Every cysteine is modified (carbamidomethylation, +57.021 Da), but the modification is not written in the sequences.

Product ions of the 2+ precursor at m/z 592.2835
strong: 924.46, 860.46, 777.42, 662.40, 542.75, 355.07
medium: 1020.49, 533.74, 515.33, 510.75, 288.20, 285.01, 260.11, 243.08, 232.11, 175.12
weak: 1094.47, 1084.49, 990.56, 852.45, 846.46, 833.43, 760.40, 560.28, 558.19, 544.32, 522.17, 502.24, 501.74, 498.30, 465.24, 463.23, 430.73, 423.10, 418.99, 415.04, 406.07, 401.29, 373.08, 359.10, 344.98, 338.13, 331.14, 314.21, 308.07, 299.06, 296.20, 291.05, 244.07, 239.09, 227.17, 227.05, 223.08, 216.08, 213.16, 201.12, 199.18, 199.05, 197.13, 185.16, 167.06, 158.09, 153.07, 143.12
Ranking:
- VCM(ox)DFNIIR, confident, 99%
Molecular formula: C50H82N14O15S2
Calculated monoisotopic mass: 1182.5526 Da
Explained intensity: 68%
Bonds covered: 8 of 8
Species: Homo sapiens
Residues the ladder does not order: none
Fragment ions: 175.12 -> y(1)+, 288.20 -> y(2)+, 401.29 -> y(3)+, 515.33 -> y(4)+, 662.40 -> y(5)+, 777.42 -> y(6)+, 924.46 -> y(7)+, 1084.49 -> y(8)+, 542.75 -> y(8)++, 260.11 -> b(2)+, 522.17 -> b(4)+, 158.09 -> y(1)-NH3+, 498.30 -> y(4)-NH3+, 760.40 -> y(6)-NH3+, 860.46 -> y(7)-CH4SO+, 1020.49 -> y(8)-CH4SO+, 510.75 -> y(8)-CH4SO++, 533.74 -> y(8)-H2O++, 232.11 -> a(2)+, 560.28 -> prec-CH4SO++, 199.18 -> internal-II-CO, 227.17 -> internal-II, 308.07 -> internal-CM(ox), 423.10 -> internal-CM(ox)D

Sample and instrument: Sample species: Homo sapiens. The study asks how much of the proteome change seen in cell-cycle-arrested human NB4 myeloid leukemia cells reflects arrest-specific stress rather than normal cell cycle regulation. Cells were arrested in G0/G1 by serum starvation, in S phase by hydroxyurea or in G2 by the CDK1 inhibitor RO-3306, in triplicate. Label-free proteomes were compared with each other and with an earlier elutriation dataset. Recorded for this sample: strain: NB4; material: cells; medium: RPMI-1640; method: label-free nanoLC-MS/MS, Q Exactive, Top10 HCD. The proteins had been digested by trypsin. Tandem mass spectra were obtained by HCD.